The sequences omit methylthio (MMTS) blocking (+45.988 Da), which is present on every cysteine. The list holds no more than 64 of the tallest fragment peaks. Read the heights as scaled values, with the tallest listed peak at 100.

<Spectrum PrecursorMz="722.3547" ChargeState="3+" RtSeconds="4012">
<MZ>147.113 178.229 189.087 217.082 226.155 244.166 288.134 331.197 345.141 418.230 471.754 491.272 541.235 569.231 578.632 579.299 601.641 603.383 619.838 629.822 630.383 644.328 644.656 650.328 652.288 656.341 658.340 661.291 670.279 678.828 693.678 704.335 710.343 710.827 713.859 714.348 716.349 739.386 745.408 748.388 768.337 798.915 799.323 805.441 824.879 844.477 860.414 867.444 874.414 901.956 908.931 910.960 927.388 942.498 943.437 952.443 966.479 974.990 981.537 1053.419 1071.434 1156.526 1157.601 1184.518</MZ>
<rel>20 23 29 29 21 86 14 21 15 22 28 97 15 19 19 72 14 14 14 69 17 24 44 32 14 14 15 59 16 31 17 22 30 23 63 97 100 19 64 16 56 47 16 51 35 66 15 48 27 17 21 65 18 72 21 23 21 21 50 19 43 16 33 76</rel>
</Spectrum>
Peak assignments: y1 (147.113); a2 (189.087); b2 (217.082); y2-18 (226.155); y2 (244.166); y3 (331.197); b3 (345.141); y4 (418.230); y9^2 (491.272); a5 (541.235); b5 (569.231); y12^2 (619.838); y6 (630.383); y18^3 (650.328); b12-18^2 (652.288); b12^2 (661.291); b6 (670.279); b13^2 (710.827); parent-18^3 (716.349); y14-18^2 (739.386); y7 (745.408); y14^2 (748.388); b14^2 (768.337); y15^2 (798.915); b7 (799.323); b15^2 (824.879); y8 (844.477); y16^2 (867.444); b16^2 (874.414); y17-18^2 (901.956); b17-18^2 (908.931); y17^2 (910.960); b8 (927.388); b18-18^2 (952.443); y18-17^2 (966.479); y18^2 (974.990); y9 (981.537); b10-18 (1053.419); b10 (1071.434); a11 (1156.526); b11 (1184.518)
Candidate sequences:
1) SEQSHTEQSGIHVDLVSSPK, firm, 99%
Modified residues: none | Formula: C90H145N27O35 | Calculated mass: 2164.0396 Da | Bond coverage: 17 of 19 | From protein: MORC family CW-type zinc finger protein 3 (Morc3, F7BJB9) | Protein positions: 605-624 | Taxon: Mus musculus | Measured neutral mass: 2164.042 Da | Stretches of unproven order: S1-E2, S9-G10

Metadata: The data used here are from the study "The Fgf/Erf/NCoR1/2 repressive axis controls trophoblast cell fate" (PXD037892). Sample origin: Mus musculus. Recorded for this sample: strain: TSGFP trophoblast stem cell line; material: trophoblast stem cells; genotype: Tbl1x-3xFlag overexpression; treatment: PD0325901; dose: 3 µM; extract: anti-FLAG co-immunoprecipitation of nuclear extract, on-bead digest; method: Orbitrap Fusion Lumos. Enzyme used for proteolysis: trypsin. Note that fragmentation was by HCD.